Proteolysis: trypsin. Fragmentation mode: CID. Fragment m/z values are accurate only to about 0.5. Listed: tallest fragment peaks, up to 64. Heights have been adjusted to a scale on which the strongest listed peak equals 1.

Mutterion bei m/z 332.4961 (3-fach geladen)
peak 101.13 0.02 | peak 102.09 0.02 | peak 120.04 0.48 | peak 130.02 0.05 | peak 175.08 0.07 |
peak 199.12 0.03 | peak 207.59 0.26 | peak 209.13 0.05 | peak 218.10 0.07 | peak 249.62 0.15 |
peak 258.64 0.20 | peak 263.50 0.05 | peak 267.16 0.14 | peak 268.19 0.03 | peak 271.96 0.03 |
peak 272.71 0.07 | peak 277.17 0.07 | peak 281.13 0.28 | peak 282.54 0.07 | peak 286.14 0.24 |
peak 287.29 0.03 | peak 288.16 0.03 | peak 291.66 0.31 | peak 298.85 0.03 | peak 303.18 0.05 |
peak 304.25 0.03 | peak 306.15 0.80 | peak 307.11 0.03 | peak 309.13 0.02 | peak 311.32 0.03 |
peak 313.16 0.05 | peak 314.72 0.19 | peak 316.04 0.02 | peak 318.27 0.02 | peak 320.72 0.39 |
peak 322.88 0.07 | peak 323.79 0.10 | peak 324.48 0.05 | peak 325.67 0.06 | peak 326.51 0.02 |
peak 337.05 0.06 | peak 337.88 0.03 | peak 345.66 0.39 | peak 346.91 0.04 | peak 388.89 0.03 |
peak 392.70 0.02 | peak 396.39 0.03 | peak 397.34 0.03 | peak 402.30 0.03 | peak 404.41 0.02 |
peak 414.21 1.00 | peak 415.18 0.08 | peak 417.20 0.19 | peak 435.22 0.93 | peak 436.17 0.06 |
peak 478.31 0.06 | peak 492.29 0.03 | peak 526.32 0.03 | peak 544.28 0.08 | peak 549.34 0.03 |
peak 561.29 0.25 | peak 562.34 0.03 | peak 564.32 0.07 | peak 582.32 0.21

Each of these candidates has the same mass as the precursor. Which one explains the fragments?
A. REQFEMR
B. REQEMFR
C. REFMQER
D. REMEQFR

A = REQFEMR. Matched b and y ion counts: 12 for A, 8 for B, 6 for C and 5 for D.

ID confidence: 0.99
Peaks accounted for:
imm. F	120.04
y1	175.08
b3++	207.59
b4++	281.13
b2	286.14
y4++	291.66
y2	306.15
b5++	345.66
b3	414.21
b3 isotope	415.18
y3-H2O	417.20
y3	435.22
y3 isotope	436.17
b4-NH3	544.28
b4	561.29
b4 isotope	562.34
y4	582.32